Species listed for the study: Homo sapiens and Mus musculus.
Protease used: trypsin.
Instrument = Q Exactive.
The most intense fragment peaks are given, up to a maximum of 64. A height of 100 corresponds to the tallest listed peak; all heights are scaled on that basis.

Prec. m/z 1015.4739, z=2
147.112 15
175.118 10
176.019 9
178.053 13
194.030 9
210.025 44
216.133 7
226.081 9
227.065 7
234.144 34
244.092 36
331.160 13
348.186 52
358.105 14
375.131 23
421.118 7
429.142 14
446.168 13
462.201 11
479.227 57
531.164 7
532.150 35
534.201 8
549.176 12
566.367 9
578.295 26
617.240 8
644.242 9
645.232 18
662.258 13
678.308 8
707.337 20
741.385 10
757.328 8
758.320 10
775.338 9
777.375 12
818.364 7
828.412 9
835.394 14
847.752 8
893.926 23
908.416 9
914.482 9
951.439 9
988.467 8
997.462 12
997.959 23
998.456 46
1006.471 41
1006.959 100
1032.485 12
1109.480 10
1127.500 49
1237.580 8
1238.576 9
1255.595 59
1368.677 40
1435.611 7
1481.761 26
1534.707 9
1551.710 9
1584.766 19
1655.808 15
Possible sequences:
1. QDMACLLKEYQEVMNSK, very strong, 99%
Modified residues: none | Elemental formula: C85H140N22O29S3 | Precursor mass error: +0.7 ppm | Explained intensity: 82% | Bond coverage: 16 of 16 | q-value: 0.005 | Neutral mass: 2028.933 Da
Peak annotations: y1 147.112, y2 234.144, y3 348.186, y4 479.227, y5 578.295, y6 707.337, y7 835.394, y8 998.456, y9 1127.500, y10 1255.595, y11 1368.677, y12 1481.761, y12(2+) 741.385, y13 1584.766, y14 1655.808, y14(2+) 828.412, y15(2+) 893.926, y16(2+) 951.439, b2 244.092, b3 375.131, b4 446.168, b5 549.176, b6 662.258, b7 775.338, b9 1032.485, b13 1551.710, y2-H2O 216.133, y3-NH3 331.160, y4-NH3 462.201, y7-NH3 818.364, y9-H2O 1109.480, y10-H2O 1237.580, y10-NH3 1238.576, b2-H2O 226.081, b2-NH3 227.065, b3-NH3 358.105, b4-NH3 429.142, b5-H2O 531.164, b5-NH3 532.150, b6-NH3 645.232, b7-H2O 757.328, b7-NH3 758.320, b12-NH3 1435.611, parent-H2O(2+) 1006.471, parent-NH3(2+) 1006.959, int DMAC 421.118